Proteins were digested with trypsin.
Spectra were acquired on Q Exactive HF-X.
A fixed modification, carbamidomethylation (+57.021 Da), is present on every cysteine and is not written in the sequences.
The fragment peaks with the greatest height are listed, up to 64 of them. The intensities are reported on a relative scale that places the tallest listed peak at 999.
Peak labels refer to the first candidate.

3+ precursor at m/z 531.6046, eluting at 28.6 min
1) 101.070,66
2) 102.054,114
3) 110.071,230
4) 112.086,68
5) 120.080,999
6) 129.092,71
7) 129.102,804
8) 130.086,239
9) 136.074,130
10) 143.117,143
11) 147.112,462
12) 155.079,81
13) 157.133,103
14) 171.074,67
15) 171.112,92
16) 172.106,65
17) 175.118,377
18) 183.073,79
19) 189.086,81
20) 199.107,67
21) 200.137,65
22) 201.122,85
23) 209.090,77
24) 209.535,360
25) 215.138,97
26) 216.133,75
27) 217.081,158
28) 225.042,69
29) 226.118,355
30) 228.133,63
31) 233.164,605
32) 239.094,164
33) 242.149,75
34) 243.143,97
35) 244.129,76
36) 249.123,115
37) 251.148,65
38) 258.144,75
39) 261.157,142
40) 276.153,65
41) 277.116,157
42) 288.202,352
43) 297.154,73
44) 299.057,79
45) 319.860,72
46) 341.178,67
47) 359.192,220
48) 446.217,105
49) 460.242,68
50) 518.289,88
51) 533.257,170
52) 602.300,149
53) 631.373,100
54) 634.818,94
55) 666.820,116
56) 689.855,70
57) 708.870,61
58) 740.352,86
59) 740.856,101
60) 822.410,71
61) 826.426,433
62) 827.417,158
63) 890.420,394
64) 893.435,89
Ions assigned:
y1 147.112
y3 359.192
y4 446.217
y5 533.257
y8 890.420
y11++ 602.300
y12++ 666.820
y13++ 740.352
b2 261.157
y1-H2O 129.102
y1-NH3 130.086
y2-H2O 244.129
y3-H2O 341.178
y8-CH4SO 826.426
y12-CH4SO++ 634.818
b2-H2O 243.143
a2 233.164
imm(E) 102.054
imm(F) 120.080
y13++ M+1 740.856
Plausible peptides:
#1 IFEANKPM[Oxidation]LSSPDK (0.99)
Chemical formula: C70H113N17O23S; Monoisotopic mass: 1591.7916 Da; Intensity explained: 52%; Order not fixed by the main ion series: A4-K6, P7-L9, P12-D13